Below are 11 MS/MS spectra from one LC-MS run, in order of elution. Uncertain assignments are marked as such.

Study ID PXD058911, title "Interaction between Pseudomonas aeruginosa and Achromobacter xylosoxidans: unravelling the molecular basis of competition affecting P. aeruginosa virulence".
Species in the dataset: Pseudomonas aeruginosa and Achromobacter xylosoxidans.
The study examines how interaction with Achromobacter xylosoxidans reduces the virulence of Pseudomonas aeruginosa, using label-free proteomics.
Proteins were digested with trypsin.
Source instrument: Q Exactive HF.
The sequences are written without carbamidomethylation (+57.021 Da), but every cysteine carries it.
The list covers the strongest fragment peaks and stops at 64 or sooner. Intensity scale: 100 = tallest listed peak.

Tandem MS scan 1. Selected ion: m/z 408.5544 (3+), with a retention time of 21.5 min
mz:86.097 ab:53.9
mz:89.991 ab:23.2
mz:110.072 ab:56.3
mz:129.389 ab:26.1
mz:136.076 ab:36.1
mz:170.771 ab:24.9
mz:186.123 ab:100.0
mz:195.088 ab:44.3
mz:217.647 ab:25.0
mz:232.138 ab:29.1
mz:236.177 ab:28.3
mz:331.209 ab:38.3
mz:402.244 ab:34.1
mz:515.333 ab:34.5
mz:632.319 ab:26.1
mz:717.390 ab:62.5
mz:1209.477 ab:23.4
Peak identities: y(2) 232.138, y(3) 331.209, y(4) 402.244, y(5) 515.333, y(7) 717.390, a(2) 186.123, internal-GH 195.088, immonium L/I 86.097, immonium H 110.072
Call: NVVGHSDIAVGR
Confidence in the match: 0.90
Chemical formula: C51H86N18O17

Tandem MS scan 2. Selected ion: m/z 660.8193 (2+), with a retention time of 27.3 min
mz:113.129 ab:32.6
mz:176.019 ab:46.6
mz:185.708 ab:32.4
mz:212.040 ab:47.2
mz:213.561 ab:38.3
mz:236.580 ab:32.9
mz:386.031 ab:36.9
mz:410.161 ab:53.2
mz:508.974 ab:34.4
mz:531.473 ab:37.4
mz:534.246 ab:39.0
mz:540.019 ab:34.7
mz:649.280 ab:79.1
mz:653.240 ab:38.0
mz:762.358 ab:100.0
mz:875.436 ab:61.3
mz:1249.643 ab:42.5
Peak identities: y(6) 534.246, y(7) 649.280, y(8) 762.358, y(9) 875.436
Call: ENTTIIDGAGDSK
Confidence in the match: 0.90
Chemical formula: C53H89N15O24

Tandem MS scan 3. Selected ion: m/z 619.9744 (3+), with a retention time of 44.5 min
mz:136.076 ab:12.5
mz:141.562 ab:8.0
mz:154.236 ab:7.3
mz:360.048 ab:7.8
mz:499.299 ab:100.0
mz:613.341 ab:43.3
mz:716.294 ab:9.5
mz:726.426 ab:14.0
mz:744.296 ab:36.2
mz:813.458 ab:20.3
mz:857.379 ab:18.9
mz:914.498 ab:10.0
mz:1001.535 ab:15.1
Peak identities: y(5) 499.299, y(6) 613.341, y(7) 726.426, y(8) 813.458, y(9) 914.498, y(10) 1001.535, b(7) 744.296, b(8) 857.379, a(7) 716.294, immonium Y 136.076
Call: VGHDDGYLSTSLNPGVAR
Confidence in the match: 0.90
Chemical formula: C79H124N24O28

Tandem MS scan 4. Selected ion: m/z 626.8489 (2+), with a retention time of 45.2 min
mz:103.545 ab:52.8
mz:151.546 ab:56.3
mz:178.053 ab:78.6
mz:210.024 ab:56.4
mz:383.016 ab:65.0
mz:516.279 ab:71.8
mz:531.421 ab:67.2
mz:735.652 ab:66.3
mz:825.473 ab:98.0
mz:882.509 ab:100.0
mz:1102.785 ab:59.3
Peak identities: y(5) 516.279, y(8) 825.473, y(9) 882.509
Call: AADLGPLVSPNAK
Confidence in the match: 0.90
Chemical formula: C55H93N15O18

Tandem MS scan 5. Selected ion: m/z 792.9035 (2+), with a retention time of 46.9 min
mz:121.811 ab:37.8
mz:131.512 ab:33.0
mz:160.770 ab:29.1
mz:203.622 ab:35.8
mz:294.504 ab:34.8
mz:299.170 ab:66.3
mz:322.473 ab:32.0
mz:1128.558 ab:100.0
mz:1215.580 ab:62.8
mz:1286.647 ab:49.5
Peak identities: y(12) 1128.558, y(13) 1215.580, y(14) 1286.647, b(3) 299.170
Call: NALASPGSGGDLGEAIR
Confidence in the match: 0.60

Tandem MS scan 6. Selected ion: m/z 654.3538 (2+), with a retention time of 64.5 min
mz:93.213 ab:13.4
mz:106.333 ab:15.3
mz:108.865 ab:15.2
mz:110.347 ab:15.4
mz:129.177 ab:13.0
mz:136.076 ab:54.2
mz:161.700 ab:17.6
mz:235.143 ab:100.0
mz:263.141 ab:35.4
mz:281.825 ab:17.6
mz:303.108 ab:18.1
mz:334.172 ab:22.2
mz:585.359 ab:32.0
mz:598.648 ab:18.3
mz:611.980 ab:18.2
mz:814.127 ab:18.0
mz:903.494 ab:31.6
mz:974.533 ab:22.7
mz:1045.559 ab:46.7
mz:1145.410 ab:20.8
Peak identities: y(5) 585.359, y(8) 903.494, y(9) 974.533, y(10) 1045.559, b(2) 263.141, b(3) 334.172, a(2) 235.143, immonium Y 136.076
Call: YVAAGFNPIDLK
Confidence in the match: 0.90
Chemical formula: C62H94N14O17

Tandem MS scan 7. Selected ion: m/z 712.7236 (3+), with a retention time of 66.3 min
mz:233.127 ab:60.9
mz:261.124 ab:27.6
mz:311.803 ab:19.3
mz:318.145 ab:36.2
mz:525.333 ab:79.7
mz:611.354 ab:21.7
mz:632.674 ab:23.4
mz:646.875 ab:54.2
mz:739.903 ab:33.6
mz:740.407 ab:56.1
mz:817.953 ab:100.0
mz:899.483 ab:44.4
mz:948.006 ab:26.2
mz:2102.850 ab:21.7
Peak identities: y(10)^2 525.333, y(12)^2 611.354, y(13)^2 646.875, y(15)^2 739.903, y(17)^2 817.953, y(18)^2 899.483, y(19)^2 948.006, internal-PY-28 233.127, internal-PY 261.124, internal-PYG 318.145, y(15)^2 13C 740.407
Call: AGLPYGVADAGDIPALGRPVAR
Confidence in the match: 0.90
Chemical formula: C95H154N28O28

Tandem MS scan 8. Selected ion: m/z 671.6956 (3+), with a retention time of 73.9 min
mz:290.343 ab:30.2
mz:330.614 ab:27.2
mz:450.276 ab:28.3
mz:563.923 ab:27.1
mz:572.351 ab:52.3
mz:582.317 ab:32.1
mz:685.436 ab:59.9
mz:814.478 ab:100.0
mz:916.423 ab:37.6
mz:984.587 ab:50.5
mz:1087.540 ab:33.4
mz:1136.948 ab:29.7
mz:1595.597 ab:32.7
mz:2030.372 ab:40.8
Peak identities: y(5) 572.351, y(6) 685.436, y(7) 814.478, y(9) 984.587
Call: RDNLNDTSIGIEIVNLAR
Confidence in the match: 0.90
Chemical formula: C84H145N27O30

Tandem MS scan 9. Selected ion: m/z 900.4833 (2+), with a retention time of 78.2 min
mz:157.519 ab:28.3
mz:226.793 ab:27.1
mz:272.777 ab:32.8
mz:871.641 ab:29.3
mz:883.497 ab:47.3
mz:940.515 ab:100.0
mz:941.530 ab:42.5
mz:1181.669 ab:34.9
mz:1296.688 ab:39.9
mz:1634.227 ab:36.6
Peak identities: y(8) 883.497, y(9) 940.515, y(11) 1181.669, y(12) 1296.688
Call: GVFTVDQLGPAIQGIER
Confidence in the match: 0.90
Chemical formula: C80H130N22O25

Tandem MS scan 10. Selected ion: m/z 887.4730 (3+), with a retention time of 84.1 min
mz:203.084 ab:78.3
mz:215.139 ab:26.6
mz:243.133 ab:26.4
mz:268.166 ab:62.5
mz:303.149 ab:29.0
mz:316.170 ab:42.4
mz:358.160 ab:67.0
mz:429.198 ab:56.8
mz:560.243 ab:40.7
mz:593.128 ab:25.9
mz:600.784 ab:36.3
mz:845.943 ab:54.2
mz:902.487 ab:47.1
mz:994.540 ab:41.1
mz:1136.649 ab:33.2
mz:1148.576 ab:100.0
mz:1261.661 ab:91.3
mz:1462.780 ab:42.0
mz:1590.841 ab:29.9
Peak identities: y(10) 1148.576, y(11) 1261.661, y(16)^2 845.943, y(17)^2 902.487, y(19)^2 994.540, b(2) 203.084, b(3) 316.170, b(5) 560.243, internal-LT 215.139, internal-LE 243.133, internal-LED 358.160, internal-EDIA 429.198
Call: AMLEDIAILTGATVISEETGKQLEK
Confidence in the match: 0.90
Chemical formula: C115H198N28O41S

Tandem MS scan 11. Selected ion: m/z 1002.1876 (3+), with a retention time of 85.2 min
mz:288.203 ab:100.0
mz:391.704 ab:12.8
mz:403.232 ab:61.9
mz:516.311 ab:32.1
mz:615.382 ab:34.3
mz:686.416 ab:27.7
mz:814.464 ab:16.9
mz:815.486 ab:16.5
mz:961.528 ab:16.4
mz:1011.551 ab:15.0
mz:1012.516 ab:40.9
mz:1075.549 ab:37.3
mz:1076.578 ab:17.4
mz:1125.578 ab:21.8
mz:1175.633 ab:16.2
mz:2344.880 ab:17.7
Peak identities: y(2) 288.203, y(3) 403.232, y(4) 516.311, y(5) 615.382, y(6) 686.416, y(7) 814.464, y(8) 961.528, y(9) 1075.549, b(9) 1012.516, b(10) 1125.578, y(9)-64 1011.551
Call: LLQSQQENAILTTFNEVNM(ox)QAVIDLR
Confidence in the match: 0.90
Chemical formula: C129H214N36O44S